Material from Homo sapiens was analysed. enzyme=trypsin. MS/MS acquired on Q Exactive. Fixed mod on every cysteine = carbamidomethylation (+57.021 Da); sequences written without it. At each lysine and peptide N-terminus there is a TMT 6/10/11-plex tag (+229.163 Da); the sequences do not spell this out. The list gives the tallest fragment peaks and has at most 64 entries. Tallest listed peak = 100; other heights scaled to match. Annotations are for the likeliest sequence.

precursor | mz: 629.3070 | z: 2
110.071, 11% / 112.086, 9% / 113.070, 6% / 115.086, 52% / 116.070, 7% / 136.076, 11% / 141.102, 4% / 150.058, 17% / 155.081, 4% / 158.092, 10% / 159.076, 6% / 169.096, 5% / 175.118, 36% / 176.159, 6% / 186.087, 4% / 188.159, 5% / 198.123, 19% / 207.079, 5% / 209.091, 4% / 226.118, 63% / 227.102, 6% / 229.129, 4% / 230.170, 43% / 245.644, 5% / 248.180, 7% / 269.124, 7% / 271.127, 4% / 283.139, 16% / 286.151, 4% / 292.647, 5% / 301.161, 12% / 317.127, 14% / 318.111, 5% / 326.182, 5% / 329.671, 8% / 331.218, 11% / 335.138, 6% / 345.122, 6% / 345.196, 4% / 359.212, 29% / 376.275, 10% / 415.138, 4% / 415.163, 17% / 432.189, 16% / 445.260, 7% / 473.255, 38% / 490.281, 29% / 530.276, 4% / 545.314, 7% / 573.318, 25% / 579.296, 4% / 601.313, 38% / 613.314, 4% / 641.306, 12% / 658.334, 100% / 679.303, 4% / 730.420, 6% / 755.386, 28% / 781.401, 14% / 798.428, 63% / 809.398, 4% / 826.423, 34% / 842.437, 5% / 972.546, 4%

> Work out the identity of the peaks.
141.102 internal PA-CO, 150.058 y1, 155.081 internal GP, 158.092 internal QG-CO, 169.096 internal PA, 186.087 internal QG, 198.123 internal PQ-CO, 207.079 y2, 226.118 internal PQ, 230.170 intact tag, 283.139 internal QGP, 317.127 y3-H2O, 318.111 y3-NH3, 331.218 a1, 335.138 y3, 359.212 b1, 415.163 y4-NH3, 432.189 y4, 445.260 a2, 473.255 b2, 573.318 a3, 601.313 b3, 641.306 b4-NH3, 658.334 b4, 755.386 b5, 798.428 a6, 809.398 b6-NH3, 826.423 b6

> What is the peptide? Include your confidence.
ENQGPAPQGM, confident, 99%

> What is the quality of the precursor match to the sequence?
Since the calculated m/z is 629.3084, the error works out to -2.2 ppm.

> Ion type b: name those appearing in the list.
b1, b2, b3, b4, b5 and b6.